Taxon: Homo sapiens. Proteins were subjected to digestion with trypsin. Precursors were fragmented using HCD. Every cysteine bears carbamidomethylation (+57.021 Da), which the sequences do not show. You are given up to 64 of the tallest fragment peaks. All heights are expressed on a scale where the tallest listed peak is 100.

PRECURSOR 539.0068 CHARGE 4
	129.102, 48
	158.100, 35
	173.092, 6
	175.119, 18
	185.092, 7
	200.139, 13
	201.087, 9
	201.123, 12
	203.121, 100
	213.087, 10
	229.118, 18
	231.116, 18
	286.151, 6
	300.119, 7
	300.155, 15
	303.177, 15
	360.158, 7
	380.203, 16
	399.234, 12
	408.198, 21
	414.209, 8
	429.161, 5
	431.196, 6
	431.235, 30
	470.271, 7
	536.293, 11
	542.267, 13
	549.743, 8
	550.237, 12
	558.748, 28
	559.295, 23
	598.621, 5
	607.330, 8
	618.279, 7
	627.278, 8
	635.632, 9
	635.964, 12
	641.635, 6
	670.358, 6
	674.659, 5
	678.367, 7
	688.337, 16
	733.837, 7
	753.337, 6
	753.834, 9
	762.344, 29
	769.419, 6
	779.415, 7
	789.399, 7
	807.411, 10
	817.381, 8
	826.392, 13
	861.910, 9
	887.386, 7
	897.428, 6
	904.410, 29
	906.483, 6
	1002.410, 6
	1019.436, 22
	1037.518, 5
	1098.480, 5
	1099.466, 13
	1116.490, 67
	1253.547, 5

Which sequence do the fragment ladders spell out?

The uncharged mass of the precursor at m/z 539.0068 (4+) is 2151.998 Da.

y ions, from the C-terminus, starting at water plus a proton (19.018):
y1 175.119: +156.101 = R
y2 303.177: +128.058 = Q
y3 431.235: +128.058 = Q
y4 559.295: +128.060 = Q
y5 688.337: +129.042 = E
y6 817.381: +129.044 = E
y7 904.410: +87.029 = S
y8 1019.436: +115.026 = D
y9 1116.490: +97.054 = P
y10 1253.547: +137.057 = H
The gap from the last y ion to the whole peptide (MH+) is 899.46, which corresponds to a stretch of undetermined residues

The b series goes from the N-terminus, and its starting value is a proton (1.007):
b2 231.116: +230.109 = a gap that fits E + T, or M + V (order open)
b3 360.158: +129.042 = E
b4 431.196: +71.038 = A
b? 1037.518: +606.322 = a stretch of undetermined residues

Between the cleavages of b 431.196 and y 1253.547, by the precursor mass: 469.27 = a stretch of undetermined residues

Putting the steps together: <gap 230.109>EA<gap 469.27>HPDSEEQQQR. This is not a full sequence.

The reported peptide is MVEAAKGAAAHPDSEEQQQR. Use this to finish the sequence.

MV weighs 230.109, for the gap of 230.109.
AKGAAA weighs 469.265, for the gap of 469.27.
Peptide mass: 2151.997 Da (calculated).

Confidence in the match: 99%
Identified fragments: [(173.092, "EA-CO internal"), (175.119, "y1"), (185.092, "PD-CO internal"), (200.139, "AK internal"), (201.087, "EA internal"), (201.123, "VE-CO internal"), (203.121, "a2"), (213.087, "PD internal"), (229.118, "VE internal"), (231.116, "b2"), (286.151, "y2-NH3"), (300.119, "PDS internal"), (300.155, "VEA internal"), (303.177, "y2"), (360.158, "b3"), (414.209, "y3-NH3"), (429.161, "PDSE internal"), (431.196, "b4"), (431.235, "y3"), (542.267, "y4-NH3"), (549.743, "y9-H2O++"), (550.237, "y9-NH3++"), (558.748, "y9++"), (559.295, "y4"), (598.621, "y17+++"), (618.279, "y10-H2O++"), (627.278, "y10++"), (641.635, "y18+++"), (674.659, "y19+++"), (688.337, "y5"), (733.837, "y13++"), (753.337, "y14-H2O++"), (753.834, "y14-NH3++"), (762.344, "y14++"), (817.381, "y6"), (826.392, "y15++"), (861.910, "y16++"), (887.386, "y7-NH3"), (897.428, "y17++"), (904.410, "y7"), (1002.410, "y8-NH3"), (1019.436, "y8"), (1037.518, "b11"), (1098.480, "y9-H2O"), (1099.466, "y9-NH3"), (1116.490, "y9"), (1253.547, "y10")]